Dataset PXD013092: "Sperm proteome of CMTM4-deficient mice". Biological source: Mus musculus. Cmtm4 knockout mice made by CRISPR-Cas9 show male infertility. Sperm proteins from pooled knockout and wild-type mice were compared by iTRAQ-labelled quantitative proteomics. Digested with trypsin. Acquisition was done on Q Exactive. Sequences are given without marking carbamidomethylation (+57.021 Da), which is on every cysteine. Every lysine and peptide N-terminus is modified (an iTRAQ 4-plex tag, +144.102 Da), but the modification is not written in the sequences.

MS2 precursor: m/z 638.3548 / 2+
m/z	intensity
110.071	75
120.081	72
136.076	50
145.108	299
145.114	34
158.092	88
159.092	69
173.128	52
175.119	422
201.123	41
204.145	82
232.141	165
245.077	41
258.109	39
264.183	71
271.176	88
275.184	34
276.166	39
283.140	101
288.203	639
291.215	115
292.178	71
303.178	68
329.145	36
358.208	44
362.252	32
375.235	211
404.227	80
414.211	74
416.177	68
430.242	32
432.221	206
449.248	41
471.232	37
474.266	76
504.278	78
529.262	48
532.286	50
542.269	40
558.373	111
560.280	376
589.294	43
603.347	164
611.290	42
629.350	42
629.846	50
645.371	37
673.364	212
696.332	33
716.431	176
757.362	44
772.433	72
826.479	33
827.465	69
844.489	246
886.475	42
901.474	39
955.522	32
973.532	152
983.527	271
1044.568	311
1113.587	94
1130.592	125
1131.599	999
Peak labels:
cleaved tag: 145.11
y1-NH3: 158.09
internal SI-CO: 173.13
y1: 175.12
internal SI: 201.12
a1: 204.15
b1: 232.14
internal EQ: 258.11
y2-NH3: 271.18
a2: 275.18
y2: 288.20
b2: 303.18
internal AEQ: 329.15
y3-NH3: 358.21
y3: 375.24
a3: 404.23
b3-H2O: 414.21
b3: 432.22
y4: 504.28
a4: 532.29
b4-H2O: 542.27
b4: 560.28
y5: 603.35
precursor-H2O²⁺: 629.35
precursor-NH3²⁺: 629.85
a5: 645.37
b5: 673.36
y6: 716.43
b6: 772.43
y7-H2O: 826.48
y7-NH3: 827.47
y7: 844.49
b7: 901.47
y8-H2O: 955.52
y8: 973.53
y9: 1044.57
Leading candidate: SAEQIVESIR
Posterior probability: 99%
Chemical formula: C51[13C]3H94N15[15N]O19 | Theoretical neutral mass: 1274.6952 Da | Matched intensity: 63% | Bonds covered: 9 of 9 | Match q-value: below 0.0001 | Precursor neutral mass: 1274.695 Da | Order not shown by the fragments: none